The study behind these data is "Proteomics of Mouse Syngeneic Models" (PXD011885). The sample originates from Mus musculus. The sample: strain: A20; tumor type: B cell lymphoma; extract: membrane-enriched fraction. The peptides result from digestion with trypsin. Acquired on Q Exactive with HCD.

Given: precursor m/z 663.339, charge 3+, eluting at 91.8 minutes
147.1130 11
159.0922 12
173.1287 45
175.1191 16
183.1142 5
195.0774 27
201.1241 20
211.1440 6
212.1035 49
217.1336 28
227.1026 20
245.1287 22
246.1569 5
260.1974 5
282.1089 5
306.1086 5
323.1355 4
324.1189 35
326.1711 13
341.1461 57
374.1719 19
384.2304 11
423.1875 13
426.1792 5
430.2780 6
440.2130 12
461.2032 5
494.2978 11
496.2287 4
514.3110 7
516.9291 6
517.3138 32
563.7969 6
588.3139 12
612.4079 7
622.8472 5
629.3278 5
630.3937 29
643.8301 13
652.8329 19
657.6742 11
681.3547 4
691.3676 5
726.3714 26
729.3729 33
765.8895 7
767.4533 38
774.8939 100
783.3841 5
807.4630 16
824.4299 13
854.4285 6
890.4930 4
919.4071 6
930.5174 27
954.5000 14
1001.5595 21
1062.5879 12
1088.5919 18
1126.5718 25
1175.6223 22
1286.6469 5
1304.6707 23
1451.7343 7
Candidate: NPEVPFESSAYHISALAR
Reliability: 99%
Mods: none; Elemental formula: C89H134N24O28; Intensity explained: 77%; Backbone bonds with an ion: 15 of 17; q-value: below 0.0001; Protein: Endonuclease 8-like 1 (Neil1, Q8K4Q6); Measured neutral mass: 1986.995 Da
Fragment assignments: int(IS-28) = 173.1287; y1 = 175.1191; int(IS-18) = 183.1142; b2-17 = 195.0774; int(IS) = 201.1241; b2 = 212.1035; int(PF-28) = 217.1336; int(PE) = 227.1026; int(PF) = 245.1287; y2 = 246.1569; b3-18 = 323.1355; b3-17 = 324.1189; int(PEV) = 326.1711; b3 = 341.1461; int(PFE) = 374.1719; y7^2+ = 384.2304; b4-17 = 423.1875; y4 = 430.2780; b4 = 440.2130; int(PFES) = 461.2032; y5 = 517.3138; y11^2+ = 588.3139; y6 = 630.3937; y12-18^2+ = 643.8301; y12^2+ = 652.8329; y13^2+ = 726.3714; y14-18^2+ = 765.8895; y7 = 767.4533; y14^2+ = 774.8939; y15^2+ = 824.4299; y8 = 930.5174; y9 = 1001.5595; y10 = 1088.5919; y11 = 1175.6223; y12-18 = 1286.6469; y12 = 1304.6707; y13 = 1451.7343